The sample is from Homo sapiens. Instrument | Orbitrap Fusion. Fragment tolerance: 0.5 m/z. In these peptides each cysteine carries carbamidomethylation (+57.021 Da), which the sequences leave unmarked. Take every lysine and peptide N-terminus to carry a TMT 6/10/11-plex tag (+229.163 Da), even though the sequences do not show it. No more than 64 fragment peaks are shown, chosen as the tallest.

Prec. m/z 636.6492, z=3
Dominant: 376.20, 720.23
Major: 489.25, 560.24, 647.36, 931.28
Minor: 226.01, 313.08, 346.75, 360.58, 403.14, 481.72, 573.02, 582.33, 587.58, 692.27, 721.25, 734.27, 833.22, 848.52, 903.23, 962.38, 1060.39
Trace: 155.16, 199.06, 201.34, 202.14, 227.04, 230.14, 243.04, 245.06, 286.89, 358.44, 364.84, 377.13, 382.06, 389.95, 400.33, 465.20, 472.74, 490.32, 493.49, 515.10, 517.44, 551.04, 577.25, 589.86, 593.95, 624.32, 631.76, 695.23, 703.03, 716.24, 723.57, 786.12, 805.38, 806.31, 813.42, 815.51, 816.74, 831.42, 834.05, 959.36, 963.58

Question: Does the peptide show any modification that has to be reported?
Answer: Yes, the peptide has phosphorylation on S3.

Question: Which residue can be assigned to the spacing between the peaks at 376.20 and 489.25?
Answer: The gap comes to 113.05. The residue that fits is leucine or isoleucine (L/I), residue mass 113.08.

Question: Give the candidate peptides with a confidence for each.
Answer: CNS[Phospho]FIENSSALK
Estimated probability: 0.99
Lower-ranked matches: n/a

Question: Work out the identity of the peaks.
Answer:
ion	m/z
y(2)²⁺	245.06
b(4)-H3PO4²⁺	360.58
y(1)	376.20
y(1) 13C	377.13
b(6)-H3PO4²⁺	481.72
y(2)	489.25
y(2) 13C	490.32
y(3)	560.24
b(8)-H3PO4²⁺	582.33
b(7)²⁺	587.58
y(4)	647.36
b(4)-H3PO4	720.23
b(4)-H3PO4 13C	721.25
y(5)	734.27
y(6)-NH3	831.42
y(6)	848.52
a(5)	903.23
b(5)	931.28
b(6)-H3PO4	962.38
b(6)	1060.39

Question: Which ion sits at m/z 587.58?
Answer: The ion at m/z 587.58 is b(7)²⁺, corresponding to the first 7 residues (CNSFIEN), charge 2+.

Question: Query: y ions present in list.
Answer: y1, y2, y3, y4, y5 and y6.

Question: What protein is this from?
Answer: Rho family-interacting cell polarization regulator 2 (RIPOR2, Q9Y4F9), residues 35 to 46.

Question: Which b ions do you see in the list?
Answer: b5, b6 and b7.